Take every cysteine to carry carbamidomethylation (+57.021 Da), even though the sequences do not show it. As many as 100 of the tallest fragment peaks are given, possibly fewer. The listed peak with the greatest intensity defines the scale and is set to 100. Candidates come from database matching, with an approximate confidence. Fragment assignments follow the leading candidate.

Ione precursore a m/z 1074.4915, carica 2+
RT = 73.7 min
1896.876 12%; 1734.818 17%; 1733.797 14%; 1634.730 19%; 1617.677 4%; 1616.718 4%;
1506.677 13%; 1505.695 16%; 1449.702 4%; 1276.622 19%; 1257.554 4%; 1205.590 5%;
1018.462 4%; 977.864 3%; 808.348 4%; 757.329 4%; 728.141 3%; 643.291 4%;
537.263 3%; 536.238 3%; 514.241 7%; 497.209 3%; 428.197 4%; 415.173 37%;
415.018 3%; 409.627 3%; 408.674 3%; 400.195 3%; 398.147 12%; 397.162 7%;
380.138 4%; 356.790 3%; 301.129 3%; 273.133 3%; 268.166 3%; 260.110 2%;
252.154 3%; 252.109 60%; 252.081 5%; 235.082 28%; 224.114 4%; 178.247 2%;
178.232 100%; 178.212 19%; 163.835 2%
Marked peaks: y10 at 1205.590 | y11 at 1276.622 | y14 at 1505.695 | y15 at 1634.730 | y16 at 1733.797 | y17 at 1896.876 | b2 at 252.109 | b3 at 415.173 | b4 at 514.241 | b5 at 643.291 | b7 at 757.329 | y15-18 at 1616.718 | b2-17 at 235.082 | b3-18 at 397.162 | b3-17 at 398.147 | b4-17 at 497.209 | a2 at 224.114 | internal HY-28 at 273.133 | internal HY at 301.129 | internal HYV at 400.195
Potential peptides: {"NHYVEGGDAGNRENFINEL": "very likely, 90%"}
Calculated monoisotopic mass: 2146.9668 Da | Precursor mass error: +0.8 ppm | Matched intensity: 55% | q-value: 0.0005 | Cleavage: one end was not made by the enzyme | Order not fixed by the main ion series: N1-H2, G10-L19

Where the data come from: The sample was sourced from Arabidopsis thaliana. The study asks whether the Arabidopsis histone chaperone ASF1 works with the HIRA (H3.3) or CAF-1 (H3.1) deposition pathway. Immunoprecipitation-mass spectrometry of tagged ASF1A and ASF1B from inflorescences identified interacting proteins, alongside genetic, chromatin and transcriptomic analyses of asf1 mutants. Conditions of this sample: strain: Col-0; method: IP-MS, 140 min gradient, Orbitrap. The peptides result from digestion with trypsin. Acquired with HCD fragmentation.